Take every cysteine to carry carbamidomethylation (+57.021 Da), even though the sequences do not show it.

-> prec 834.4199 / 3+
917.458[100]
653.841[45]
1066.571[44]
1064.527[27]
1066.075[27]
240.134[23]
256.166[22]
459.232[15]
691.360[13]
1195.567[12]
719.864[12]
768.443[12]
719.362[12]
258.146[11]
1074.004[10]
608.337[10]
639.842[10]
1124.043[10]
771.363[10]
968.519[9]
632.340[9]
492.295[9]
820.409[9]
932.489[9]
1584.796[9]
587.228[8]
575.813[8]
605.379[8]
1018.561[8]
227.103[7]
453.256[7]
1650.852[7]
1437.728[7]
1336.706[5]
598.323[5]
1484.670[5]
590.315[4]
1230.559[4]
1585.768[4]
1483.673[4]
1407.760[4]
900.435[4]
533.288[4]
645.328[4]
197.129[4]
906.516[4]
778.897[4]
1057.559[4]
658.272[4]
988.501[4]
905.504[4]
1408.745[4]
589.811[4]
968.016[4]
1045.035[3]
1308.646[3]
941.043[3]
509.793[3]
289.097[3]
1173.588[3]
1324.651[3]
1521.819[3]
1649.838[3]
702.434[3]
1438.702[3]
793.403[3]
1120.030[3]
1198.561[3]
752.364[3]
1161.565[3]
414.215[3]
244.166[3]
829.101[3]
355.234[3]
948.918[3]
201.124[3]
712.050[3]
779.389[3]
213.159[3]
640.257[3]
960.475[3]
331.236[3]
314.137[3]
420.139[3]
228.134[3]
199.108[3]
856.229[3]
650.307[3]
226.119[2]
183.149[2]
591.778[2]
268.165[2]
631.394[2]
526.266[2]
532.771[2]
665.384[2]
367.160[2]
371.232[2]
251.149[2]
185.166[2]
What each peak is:
331.236 y3
533.288 y5
691.360 y7
820.409 y8
917.458 y9
459.232 y9(2+)
1064.527 y10
532.771 y10(2+)
1195.567 y11
1483.673 y13
948.918 y16(2+)
1074.004 y18(2+)
256.166 b2
355.234 b3
492.295 b4
605.379 b5
768.443 b6
905.504 b7
453.256 b7(2+)
509.793 b8(2+)
589.811 b9(2+)
653.841 b10(2+)
1437.728 b11
719.362 b11(2+)
1584.796 b12
258.146 y5-H2O(2+)
900.435 y9-NH3
645.328 b10-NH3(2+)
199.108 internal PE-CO
227.103 internal PE
251.149 internal HL
289.097 internal CQ
314.137 internal PES
414.215 internal HLY
420.139 internal CQM
587.228 internal PESASD
590.315 b9(2+) M+1
719.864 b11(2+) M+1
1484.670 y13 M+1
Interpretation: (+43.01)-LVVHLYHLCQMFPESASDAIK
Conf.: confident
Close rivals: none
Mods: carbamylation on the N-terminus | Elemental formula: C112H173N29O32S2 | Monoisotopic mass: 2500.2243 Da | Intensity explained: 56% | Source protein: Nucleolar protein 14 (NOP14, P78316) | Residues: 498-518 | Measured neutral mass: 2500.238 Da

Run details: Source species: Homo sapiens. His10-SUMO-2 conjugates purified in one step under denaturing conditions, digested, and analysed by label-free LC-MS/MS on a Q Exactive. Conditions of this sample: strain: U2OS; treatment: hydroxyurea; time: 24 h; extract: His10-SUMO-2 conjugate purification (denaturing). For digestion, trypsin was used. Fragmentation method: HCD.